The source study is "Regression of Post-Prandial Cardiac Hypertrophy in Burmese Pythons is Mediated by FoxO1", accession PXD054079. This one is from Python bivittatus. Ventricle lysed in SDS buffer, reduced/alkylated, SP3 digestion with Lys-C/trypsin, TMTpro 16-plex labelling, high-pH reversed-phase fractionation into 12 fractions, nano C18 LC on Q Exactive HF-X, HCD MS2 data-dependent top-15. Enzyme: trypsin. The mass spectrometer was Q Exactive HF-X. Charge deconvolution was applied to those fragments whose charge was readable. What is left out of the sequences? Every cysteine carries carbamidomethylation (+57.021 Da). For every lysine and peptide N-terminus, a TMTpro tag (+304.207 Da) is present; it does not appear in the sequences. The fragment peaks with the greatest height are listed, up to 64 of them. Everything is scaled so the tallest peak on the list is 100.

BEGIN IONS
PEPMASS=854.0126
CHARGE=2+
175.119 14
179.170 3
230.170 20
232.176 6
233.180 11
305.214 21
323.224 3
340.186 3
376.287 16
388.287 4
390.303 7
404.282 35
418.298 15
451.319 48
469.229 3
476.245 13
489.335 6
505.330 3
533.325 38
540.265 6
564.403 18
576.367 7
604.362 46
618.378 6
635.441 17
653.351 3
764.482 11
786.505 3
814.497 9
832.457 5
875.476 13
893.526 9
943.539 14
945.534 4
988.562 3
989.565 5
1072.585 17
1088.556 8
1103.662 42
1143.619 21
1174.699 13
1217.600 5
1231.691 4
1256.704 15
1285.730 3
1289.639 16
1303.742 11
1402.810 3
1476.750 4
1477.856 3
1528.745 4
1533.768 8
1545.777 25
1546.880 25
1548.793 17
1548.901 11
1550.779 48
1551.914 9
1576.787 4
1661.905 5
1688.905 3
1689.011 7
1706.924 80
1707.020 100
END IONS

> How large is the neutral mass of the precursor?
Take the m/z, subtract 1.00728, multiply what remains by 2, and you get 1706.011 Da.

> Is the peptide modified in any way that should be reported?
The answer is no.

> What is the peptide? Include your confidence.
  VEAPLEEAIK (confident)

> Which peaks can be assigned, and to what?
305.214,intact tag
340.186,int PLE
376.287,a1
404.282,b1
451.319,y1
469.229,int PLEE
505.330,a2
533.325,b2
540.265,int PLEEA
564.403,y2
576.367,a3
604.362,b3
635.441,y3
653.351,int PLEEAI
764.482,y4
786.505,a5
814.497,b5
893.526,y5
943.539,b6
1072.585,b7
1103.662,y7
1143.619,b8
1174.699,y8
1256.704,b9
1285.730,y9-H2O
1303.742,y9
1707.020,p